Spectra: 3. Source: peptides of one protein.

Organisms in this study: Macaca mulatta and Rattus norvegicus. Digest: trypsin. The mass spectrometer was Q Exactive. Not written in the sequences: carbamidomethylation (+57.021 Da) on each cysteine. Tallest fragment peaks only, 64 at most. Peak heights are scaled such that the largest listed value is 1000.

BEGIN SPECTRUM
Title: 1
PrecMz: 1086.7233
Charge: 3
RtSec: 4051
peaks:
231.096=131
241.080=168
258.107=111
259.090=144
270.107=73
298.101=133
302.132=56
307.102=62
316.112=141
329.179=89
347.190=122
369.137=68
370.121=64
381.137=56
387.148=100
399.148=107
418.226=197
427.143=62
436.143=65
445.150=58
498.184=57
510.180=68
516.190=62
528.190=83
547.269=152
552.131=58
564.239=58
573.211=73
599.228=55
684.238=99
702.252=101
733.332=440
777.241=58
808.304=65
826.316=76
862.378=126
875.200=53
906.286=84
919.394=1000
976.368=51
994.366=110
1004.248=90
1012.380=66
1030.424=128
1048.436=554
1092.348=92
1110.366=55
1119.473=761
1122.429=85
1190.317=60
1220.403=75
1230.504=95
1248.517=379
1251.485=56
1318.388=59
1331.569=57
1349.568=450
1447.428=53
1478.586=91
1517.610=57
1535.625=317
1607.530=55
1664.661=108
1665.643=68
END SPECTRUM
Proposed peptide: EGS[Phospho]S[Phospho]EKDEGEQEEEGETEAEGEGEEAEAK
Est. probability: 0.99
Other candidates: nothing close
Peak annotations:
231.096,internal-ET
241.080,internal-EE-H2O
258.107,internal-EQ
259.090,internal-EE
298.101,internal-EGE-H2O
302.132,internal-TEA
316.112,internal-EGE
329.179,y3-H2O+
347.190,y3+
369.137,internal-EQE-H2O
387.148,internal-EQE
418.226,y4+
445.150,internal-EEEG
516.190,internal-EQEE
547.269,y5+
552.131,b5-H3PO4+
684.238,b12-H3PO4++
733.332,y7+
862.378,y8+
919.394,y9+
1004.248,b8-H2O+
1030.424,y10-H2O+
1048.436,y10+
1110.366,b10-H3PO4+
1119.473,y11+
1190.317,b10-H2O+
1230.504,y12-H2O+
1248.517,y12+
1318.388,b11-H2O+
1349.568,y13+
1447.428,b12-H2O+
1517.610,y15-H2O+
1535.625,y15+
1664.661,y16+

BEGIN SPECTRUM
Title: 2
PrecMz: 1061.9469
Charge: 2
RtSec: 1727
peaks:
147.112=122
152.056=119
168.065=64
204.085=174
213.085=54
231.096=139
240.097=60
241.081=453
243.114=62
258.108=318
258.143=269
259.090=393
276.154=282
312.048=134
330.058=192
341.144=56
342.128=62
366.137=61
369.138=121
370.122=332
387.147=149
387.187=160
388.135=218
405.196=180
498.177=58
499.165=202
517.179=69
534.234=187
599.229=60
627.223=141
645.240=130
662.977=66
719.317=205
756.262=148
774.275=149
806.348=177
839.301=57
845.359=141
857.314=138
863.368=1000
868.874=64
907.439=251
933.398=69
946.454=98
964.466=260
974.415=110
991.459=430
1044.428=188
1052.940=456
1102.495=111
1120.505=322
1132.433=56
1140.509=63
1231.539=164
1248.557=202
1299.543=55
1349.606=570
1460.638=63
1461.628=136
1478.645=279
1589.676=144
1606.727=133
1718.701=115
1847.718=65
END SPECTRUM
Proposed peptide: EEEEQETQEKGSGQEEEK
Est. probability: 0.99
Other candidates: nothing close
Peak annotations:
147.112,y1+
231.096,a2+
240.097,internal-EQ-H2O
241.081,b2-H2O+
258.108,internal-EQ
258.143,y2-H2O+
259.090,b2+
276.154,y2+
369.138,internal-EEQ-H2O
370.122,b3-H2O+
387.147,internal-EEQ
387.187,y3-H2O+
388.135,b3+
405.196,y3+
499.165,b4-H2O+
517.179,b4+
534.234,y4+
627.223,b5-H2O+
645.240,b5+
719.317,y6+
756.262,b6-H2O+
774.275,b6+
806.348,y7+
845.359,y8-H2O+
857.314,b7-H2O+
863.368,y8+
991.459,y9+
1052.940,parent-H2O++
1102.495,y10-H2O+
1120.505,y10+
1132.433,b9+
1231.539,y11-NH3+
1248.557,y11+
1299.543,b11-H2O+
1349.606,y12+
1460.638,y13-H2O+
1461.628,y13-NH3+
1478.645,y13+
1589.676,b14+
1606.727,y14+
1718.701,b15+
1847.718,b16+

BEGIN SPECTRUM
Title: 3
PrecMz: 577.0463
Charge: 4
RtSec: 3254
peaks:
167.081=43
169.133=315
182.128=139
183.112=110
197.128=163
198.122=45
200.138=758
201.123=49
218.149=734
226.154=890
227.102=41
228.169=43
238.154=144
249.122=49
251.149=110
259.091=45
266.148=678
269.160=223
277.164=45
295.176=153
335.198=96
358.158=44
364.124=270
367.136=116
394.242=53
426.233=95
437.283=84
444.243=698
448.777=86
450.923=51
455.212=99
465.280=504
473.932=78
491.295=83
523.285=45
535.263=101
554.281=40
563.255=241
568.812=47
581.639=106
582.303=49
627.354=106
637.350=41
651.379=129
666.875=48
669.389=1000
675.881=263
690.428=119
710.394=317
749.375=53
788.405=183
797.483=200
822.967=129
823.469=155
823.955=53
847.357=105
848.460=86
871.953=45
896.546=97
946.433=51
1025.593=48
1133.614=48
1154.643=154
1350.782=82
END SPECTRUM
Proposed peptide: AKS[Phospho]PVPKS[Phospho]PVEEVKPKPEAK
Est. probability: 0.99
Other candidates: nothing close
Peak annotations:
169.133,internal-PV-CO
182.128,b2-H2O+
183.112,b2-NH3+
197.128,internal-PV
200.138,b2+
201.123,y2-NH3+
218.149,y2+
226.154,internal-PK
227.102,internal-PE
228.169,internal-VK
259.091,internal-EE
269.160,b3-H3PO4+
335.198,y6++
358.158,internal-VEE
364.124,internal-S[Phospho]PV
367.136,b3+
426.233,y4-H2O+
444.243,y4+
448.777,y8++
450.923,y12+++
455.212,internal-PVEE
465.280,b5-H3PO4+
523.285,internal-PKPEA
535.263,a5+
554.281,internal-PVEEV
563.255,b5+
568.812,y10-H2O++
581.639,y15+++
627.354,y11++
651.379,y6-H2O+
666.875,y12-H2O++
669.389,y6+
675.881,y12++
690.428,b7-H3PO4+
710.394,y13-H3PO4++
788.405,b7+
797.483,y7+
822.967,y15-H3PO4++
823.469,y15-H3PO4++ isotope
871.953,y15++
896.546,y8+
1025.593,y9+
1154.643,y10+

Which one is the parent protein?
Neurofilament medium polypeptide (Nefm, P12839, Rattus norvegicus).

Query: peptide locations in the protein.
EGSSEKDEGEQEEEGETEAEGEGEEAEAK (548-576), AKSPVPKSPVEEVKPKPEAK (602-621), EEEEQETQEKGSGQEEEK (740-757).

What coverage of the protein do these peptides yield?
The covered part amounts to 67 of 846 residues (8%).